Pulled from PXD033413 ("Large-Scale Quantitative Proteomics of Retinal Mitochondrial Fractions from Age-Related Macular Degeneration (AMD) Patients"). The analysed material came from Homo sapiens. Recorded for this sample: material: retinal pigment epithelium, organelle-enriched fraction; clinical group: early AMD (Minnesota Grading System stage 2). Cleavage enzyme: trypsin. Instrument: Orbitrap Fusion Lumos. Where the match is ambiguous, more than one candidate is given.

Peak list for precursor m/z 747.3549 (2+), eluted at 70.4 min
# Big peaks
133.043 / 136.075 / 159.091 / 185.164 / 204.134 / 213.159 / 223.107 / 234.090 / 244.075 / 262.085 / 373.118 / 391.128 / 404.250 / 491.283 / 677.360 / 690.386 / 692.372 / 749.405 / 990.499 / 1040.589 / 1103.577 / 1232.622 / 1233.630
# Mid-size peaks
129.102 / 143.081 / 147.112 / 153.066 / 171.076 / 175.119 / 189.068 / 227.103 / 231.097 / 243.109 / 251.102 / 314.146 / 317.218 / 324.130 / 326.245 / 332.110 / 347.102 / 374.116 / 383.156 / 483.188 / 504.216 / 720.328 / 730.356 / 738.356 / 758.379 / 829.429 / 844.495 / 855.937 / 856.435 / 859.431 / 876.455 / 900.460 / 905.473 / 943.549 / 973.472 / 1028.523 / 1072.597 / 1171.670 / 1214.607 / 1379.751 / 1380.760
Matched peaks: y1+ +K (147.112); y2+ +G (204.134); y3+ +L (317.218); y4+ +S (404.250); y5+ +S (491.283); y6+ +W (677.360); y8+ +QA (876.455); y9+ +N (990.499); y10+ +L (1103.577); y11+ +E (1232.622); b2+ +C[+57.0215]T (262.085); b3+ +E (391.128); b4+ +L (504.216); y1-H2O+ (129.102); y8-NH3+ (859.431); y9-NH3+ (973.472); y11-H2O+ (1214.607); b2-H2O+ (244.075); b3-H2O+ (373.118); a1+ (133.043); a2+ (234.090); parent-H2O++ (738.356); internal-TE (231.097); internal-NQ (243.109); internal-NQA (314.146); Imm-W (159.091); y11+ isotope (1233.630)
Proposed peptide: C[+57.0215]TELNQAWSSLGK (confidence 99%)
Modified residues: carbamidomethylation on C1; Formula: C63H100N18O22S; Theoretical neutral mass: 1492.6980 Da; Share of listed intensity explained: 56%; Bonds covered: 10 of 12; Protein: Spectrin alpha chain, non-erythrocytic 1 (SPTAN1, Q13813); Taxon: Homo sapiens; Observed mass: 1492.695 Da; Order not shown by the fragments: C1-T2, Q6-A7